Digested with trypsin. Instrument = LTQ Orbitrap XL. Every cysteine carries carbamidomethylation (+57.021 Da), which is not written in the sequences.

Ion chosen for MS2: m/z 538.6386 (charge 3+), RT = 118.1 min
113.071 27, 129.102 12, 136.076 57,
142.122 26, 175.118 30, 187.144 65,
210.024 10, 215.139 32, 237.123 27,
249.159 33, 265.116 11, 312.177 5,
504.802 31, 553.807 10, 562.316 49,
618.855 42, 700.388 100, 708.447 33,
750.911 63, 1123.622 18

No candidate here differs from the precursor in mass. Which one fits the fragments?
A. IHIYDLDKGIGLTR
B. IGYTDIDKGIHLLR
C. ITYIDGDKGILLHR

Best fit: C
How many b and y ions does each candidate match? 2 for A, 3 for B and 10 for C.

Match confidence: confident, 99%
What each peak is: 136.076 [immonium Y] | 175.118 [y_1+] | 187.144 [a_2+] | 215.139 [b_2+] | 237.123 [internal TY-CO] | 265.116 [internal TY] | 312.177 [y_2+] | 504.802 [y_9++] | 553.807 [y_10-NH3++] | 562.316 [y_10++] | 618.855 [y_11++] | 700.388 [y_12++] | 708.447 [y_6+] | 750.911 [y_13++] | 1123.622 [y_10+]